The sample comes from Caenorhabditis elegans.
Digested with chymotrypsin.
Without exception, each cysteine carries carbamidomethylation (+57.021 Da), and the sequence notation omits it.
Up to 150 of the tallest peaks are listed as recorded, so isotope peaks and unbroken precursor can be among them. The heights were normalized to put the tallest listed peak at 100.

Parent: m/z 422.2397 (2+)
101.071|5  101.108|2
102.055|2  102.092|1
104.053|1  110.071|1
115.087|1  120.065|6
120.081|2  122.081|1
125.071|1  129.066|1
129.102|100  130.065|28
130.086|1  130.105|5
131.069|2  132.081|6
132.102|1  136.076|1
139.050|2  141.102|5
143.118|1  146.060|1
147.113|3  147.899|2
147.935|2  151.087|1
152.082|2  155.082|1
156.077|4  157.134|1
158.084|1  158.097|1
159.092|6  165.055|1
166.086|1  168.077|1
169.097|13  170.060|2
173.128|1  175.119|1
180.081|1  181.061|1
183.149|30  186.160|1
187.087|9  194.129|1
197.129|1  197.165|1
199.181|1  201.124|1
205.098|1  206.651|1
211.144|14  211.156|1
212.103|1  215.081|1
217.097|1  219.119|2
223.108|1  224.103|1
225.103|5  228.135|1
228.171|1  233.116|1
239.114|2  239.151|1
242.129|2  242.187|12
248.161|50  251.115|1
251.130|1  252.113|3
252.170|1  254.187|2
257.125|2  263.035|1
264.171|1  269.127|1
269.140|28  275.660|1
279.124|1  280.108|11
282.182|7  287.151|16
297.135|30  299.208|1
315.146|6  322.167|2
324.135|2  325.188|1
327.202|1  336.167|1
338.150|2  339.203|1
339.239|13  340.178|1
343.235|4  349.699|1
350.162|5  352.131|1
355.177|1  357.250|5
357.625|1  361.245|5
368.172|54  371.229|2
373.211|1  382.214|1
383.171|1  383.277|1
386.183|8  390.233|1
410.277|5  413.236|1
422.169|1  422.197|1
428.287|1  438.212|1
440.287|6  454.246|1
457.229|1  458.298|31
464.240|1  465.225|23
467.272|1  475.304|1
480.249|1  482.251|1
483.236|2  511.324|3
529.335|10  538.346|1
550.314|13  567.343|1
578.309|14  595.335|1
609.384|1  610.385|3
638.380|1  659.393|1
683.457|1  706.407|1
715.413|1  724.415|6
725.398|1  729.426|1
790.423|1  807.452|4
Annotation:
  120.065 y1 +T
  248.161 y2 +K
  361.245 y3 +I
  458.298 y4 +P
  529.335 y5 +A
  715.413 y6 +W
  315.146 b2 +QW
  386.183 b3 +A
  483.236 b4 +P
  724.415 b6 +IK
  102.055 y1-18
  343.235 y3-18
  440.287 y4-18
  511.324 y5-18
  349.699 y6-17^2
  297.135 b2-18
  368.172 b3-18
  465.225 b4-18
  578.309 b5-18
  706.407 b6-18
  101.071 a1
  287.151 a2
  413.236 p-18^2
  141.102 internal-AP-28
  169.097 internal-AP
  183.149 internal-PI-28
  211.144 internal-PI
  242.187 internal-IK
  282.182 internal-API
  339.239 internal-PIK
  355.177 internal-WAP
  410.277 internal-APIK
  101.108 K immonium
  159.092 W immonium
Sequences that fit:
1. QWAPIKT - 99%
Modifications: none; Elemental formula: C40H62N10O10; Calculated monoisotopic mass: 842.4650 Da; Share of listed intensity explained: 55%; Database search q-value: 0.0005; Protein's organism: Caenorhabditis elegans